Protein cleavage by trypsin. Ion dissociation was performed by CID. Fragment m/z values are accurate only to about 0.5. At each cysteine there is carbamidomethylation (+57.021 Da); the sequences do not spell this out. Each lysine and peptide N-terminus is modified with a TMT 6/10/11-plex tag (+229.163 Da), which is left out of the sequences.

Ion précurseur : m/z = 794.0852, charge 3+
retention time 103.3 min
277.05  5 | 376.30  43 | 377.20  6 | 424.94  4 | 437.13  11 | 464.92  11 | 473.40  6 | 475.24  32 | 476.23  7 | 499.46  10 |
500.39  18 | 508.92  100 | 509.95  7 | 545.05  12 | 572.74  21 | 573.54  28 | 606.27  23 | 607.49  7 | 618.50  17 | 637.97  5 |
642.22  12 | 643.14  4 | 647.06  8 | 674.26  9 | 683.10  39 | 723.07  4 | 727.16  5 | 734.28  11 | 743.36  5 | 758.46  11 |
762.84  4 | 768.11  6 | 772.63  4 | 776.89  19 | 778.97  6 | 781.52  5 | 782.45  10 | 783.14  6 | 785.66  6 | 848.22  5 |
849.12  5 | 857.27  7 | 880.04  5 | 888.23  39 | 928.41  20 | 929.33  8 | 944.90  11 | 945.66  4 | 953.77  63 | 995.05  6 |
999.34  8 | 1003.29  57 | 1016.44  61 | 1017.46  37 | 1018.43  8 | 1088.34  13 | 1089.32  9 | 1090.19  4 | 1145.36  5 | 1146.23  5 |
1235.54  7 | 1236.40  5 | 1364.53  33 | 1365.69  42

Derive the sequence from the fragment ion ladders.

At charge 3+, a precursor m/z of 794.0852 gives a neutral mass of 2379.234 Da.

y series read C-terminus first; origin at water plus a proton (19.018):
y1 376.30: +357.28 = K(+229.16)
y2 475.24: +98.94 = V
y3 606.27: +131.03 = M
y4 734.28: +128.01 = Q
y5 848.22: +113.94 = N
y7 1016.44: +168.22 = a gap that fits A + P (order open)
y8 1145.36: +128.92 = E
Last y ion to MH+: 1234.88 = an unread stretch

Here is the b series, read from the N-terminus and starting from a proton (1.007):
b ion 642.22: +641.21 = an unread stretch
b ion 743.36: +101.14 = T
b ion 857.27: +113.91 = N
b ion 928.41: +71.14 = A
b ion 1088.34: +159.93 = C(+57.02)
b ion 1235.54: +147.20 = F
b ion 1364.53: +128.99 = E

What the steps support is [gap 641.21]TNACFE[gap 168.22]NQMVK; they leave the rest open.

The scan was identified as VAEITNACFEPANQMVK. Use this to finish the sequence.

The gap of 641.21 is [TMT6plex]-VAEI, calculated 641.395.
The gap of 168.22 is PA, calculated 168.090.
Whole peptide: calculated 2379.233 Da, measured 2379.234.

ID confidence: high, 99%
Peak labels: {"376.30": "y1", "475.24": "y2", "606.27": "y3", "734.28": "y4", "848.22": "y5", "1016.44": "y7", "508.92": "y7++", "1145.36": "y8", "573.54": "y8++", "647.06": "y9++", "642.22": "b4", "743.36": "b5", "857.27": "b6", "928.41": "b7", "464.92": "b7++", "1088.34": "b8", "545.05": "b8++", "1235.54": "b9", "618.50": "b9++", "1364.53": "b10", "683.10": "b10++", "888.23": "b14++", "953.77": "b15++", "1003.29": "b16++", "999.34": "y7-NH3", "674.26": "b10-H2O++ or b10-NH3++", "944.90": "b15-H2O++ or b15-NH3++", "377.20": "y1 isotope", "476.23": "y2 isotope", "643.14": "b4 isotope", "929.33": "b7 isotope", "1017.46": "y7 isotope", "1089.32": "b8 isotope", "1236.40": "b9 isotope"}